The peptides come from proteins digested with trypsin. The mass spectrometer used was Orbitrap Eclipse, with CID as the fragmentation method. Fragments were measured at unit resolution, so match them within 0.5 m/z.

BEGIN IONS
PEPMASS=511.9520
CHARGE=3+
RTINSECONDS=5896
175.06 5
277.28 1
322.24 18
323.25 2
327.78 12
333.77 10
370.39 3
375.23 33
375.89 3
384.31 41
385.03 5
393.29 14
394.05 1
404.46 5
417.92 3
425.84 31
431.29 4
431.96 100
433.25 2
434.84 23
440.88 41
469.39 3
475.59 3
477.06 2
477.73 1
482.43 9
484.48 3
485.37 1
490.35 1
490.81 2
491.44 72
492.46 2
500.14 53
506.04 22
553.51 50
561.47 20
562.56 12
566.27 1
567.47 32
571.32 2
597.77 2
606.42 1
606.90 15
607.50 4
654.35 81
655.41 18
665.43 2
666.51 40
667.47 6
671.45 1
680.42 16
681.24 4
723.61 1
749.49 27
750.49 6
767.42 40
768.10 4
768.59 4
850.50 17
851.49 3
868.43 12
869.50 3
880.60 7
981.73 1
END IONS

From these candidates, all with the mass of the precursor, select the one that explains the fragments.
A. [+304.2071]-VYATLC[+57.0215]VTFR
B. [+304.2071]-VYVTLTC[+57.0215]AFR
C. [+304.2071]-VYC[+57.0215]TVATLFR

Choice B, [+304.2071]-VYVTLTC[+57.0215]AFR.

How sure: 99%
Annotated peaks:
  175.06 y1
  322.24 y2
  327.78 y5++
  333.77 b3++
  375.23 y3-H2O
  384.31 y6++
  393.29 y3
  404.46 b1
  431.96 b5-H2O++
  434.84 y7++
  440.88 b5++
  482.43 b6-H2O++
  484.48 y8++
  491.44 b6++
  506.04 precursor-H2O+++
  567.47 b2
  606.90 b8++
  654.35 y5
  655.41 y5 isotope
  666.51 b3
  667.47 b3 isotope
  680.42 b9++
  749.49 b4-H2O
  750.49 b4-H2O isotope
  767.42 y6
  850.50 y7-H2O
  868.43 y7
  869.50 y7 isotope
  880.60 b5